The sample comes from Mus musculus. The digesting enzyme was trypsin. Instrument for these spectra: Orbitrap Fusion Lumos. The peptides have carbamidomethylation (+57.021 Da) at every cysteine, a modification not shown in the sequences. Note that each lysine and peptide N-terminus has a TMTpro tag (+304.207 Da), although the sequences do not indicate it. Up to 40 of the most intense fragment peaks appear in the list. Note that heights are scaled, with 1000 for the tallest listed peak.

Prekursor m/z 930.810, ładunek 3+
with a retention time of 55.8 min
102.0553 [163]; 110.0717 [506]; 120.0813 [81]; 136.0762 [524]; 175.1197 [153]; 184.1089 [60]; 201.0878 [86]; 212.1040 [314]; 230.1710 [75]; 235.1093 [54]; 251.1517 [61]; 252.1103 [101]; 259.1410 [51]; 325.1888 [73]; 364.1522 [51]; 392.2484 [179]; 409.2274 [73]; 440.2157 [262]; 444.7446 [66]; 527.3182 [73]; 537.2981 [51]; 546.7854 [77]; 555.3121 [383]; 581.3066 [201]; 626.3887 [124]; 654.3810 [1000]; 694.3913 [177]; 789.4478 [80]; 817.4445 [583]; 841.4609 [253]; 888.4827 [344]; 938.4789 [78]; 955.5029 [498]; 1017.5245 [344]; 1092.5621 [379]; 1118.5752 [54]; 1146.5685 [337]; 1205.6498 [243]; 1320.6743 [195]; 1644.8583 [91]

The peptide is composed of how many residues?
21 amino acid residues.

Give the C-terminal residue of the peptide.
Arginine [R].

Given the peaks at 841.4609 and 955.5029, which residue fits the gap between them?
The distance between the peaks is 114.0420, which fits the residue mass of asparagine (N), 114.0429.

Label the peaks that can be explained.
imm. E 102.0553
imm. H 110.0717
imm. F 120.0813
imm. Y 136.0762
y(1) 175.1197
internal PN-28 184.1089
internal AE 201.0878
internal PN 212.1040
internal YA 235.1093
internal IH 251.1517
internal HN 252.1103
y(2)-17 259.1410
internal PNI 325.1888
internal YAE 364.1522
b(1) 392.2484
internal PNID 440.2157
a(2) 527.3182
b(2)-18 537.2981
y(9)^2 546.7854
b(2) 555.3121
y(5) 581.3066
a(3) 626.3887
b(3) 654.3810
y(6) 694.3913
a(4) 789.4478
b(4) 817.4445
y(7) 841.4609
b(5) 888.4827
y(8)-17 938.4789
y(8) 955.5029
b(6) 1017.5245
y(9) 1092.5621
a(7) 1118.5752
b(7) 1146.5685
y(10) 1205.6498
y(11) 1320.6743
y(14) 1644.8583

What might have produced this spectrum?
SYVYAEEPNIDIHNFLGTFTR
Match probability: 99%

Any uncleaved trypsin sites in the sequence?
Count: 0.

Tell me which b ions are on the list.
b1, b2, b3, b4, b5, b6 and b7.

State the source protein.
Probable phospholipid-transporting ATPase IIA (Atp9a, O70228), residues 221 to 241.